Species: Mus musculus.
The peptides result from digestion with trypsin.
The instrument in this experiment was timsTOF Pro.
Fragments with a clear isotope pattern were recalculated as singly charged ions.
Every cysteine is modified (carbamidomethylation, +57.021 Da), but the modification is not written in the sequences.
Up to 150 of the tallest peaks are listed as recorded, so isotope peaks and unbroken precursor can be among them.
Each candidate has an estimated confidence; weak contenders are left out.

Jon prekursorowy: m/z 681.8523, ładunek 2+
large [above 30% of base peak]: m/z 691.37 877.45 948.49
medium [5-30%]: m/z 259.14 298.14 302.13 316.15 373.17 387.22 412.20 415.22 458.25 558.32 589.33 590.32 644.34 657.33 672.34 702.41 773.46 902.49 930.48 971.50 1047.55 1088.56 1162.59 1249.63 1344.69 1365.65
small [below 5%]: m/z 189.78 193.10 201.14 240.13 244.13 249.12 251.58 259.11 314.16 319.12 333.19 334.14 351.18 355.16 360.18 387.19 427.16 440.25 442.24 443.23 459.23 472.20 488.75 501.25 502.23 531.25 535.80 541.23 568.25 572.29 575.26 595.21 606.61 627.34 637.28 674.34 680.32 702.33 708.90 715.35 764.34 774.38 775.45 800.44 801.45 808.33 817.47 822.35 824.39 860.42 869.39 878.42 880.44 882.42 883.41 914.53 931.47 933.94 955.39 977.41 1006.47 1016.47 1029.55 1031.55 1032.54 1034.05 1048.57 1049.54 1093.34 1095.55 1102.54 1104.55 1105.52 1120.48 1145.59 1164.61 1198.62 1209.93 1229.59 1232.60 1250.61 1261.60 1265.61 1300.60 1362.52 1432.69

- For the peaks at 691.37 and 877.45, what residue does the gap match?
  Difference 186.08, in line with tryptophan (W) (residue mass 186.08).

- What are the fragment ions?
  590.32 y5; 691.37 y6; 877.45 y7; 948.49 y8; 1047.55 y9; 1162.59 y10; 1249.63 y11; 316.15 b3; 415.22 b4; 672.34 b6; 860.42 b8; 674.34 y6-17; 930.48 y8-18; 931.47 y8-17; 1029.55 y9-18; 1232.60 y11-17; 298.14 b3-18; 387.22 a4; 644.34 a6

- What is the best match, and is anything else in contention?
  1) ISDVAWTSQLSR (0.99)

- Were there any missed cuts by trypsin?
  None were missed.

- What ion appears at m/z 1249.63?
  m/z 1249.63: y11, the last 11 residues (SDVAWTSQLSR), charge 1+.

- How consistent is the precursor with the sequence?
  m/z (calc) = 681.8542; error = -2.8 ppm.